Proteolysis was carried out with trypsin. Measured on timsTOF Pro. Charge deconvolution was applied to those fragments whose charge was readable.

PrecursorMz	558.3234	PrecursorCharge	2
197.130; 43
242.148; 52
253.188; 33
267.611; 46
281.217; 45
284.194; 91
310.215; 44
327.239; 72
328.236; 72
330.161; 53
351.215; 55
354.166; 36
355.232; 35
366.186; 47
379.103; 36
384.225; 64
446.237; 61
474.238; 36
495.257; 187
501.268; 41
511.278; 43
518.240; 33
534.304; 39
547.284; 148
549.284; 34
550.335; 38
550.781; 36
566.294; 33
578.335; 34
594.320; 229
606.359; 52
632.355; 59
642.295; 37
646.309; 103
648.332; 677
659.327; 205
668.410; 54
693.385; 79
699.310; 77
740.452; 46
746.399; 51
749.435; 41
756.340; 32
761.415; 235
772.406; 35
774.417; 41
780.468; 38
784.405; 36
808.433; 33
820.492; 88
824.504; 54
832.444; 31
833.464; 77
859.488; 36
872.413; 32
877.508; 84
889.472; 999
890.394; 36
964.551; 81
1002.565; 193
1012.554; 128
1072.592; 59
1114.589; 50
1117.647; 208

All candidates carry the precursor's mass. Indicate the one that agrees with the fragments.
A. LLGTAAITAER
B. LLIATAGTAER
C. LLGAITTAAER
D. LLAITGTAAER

Option: C; peptide: LLGAITTAAER.

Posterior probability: 99%
Peak identities:
- y(9), 889.472
- y(6), 648.332
- y(7), 761.415
- y(10), 1002.565
- y(5), 547.284
- b(3), 284.194
- a(4), 327.239
- y(4), 446.237
- int. LGA, 242.148
- b(4), 355.232
- y(8), 832.444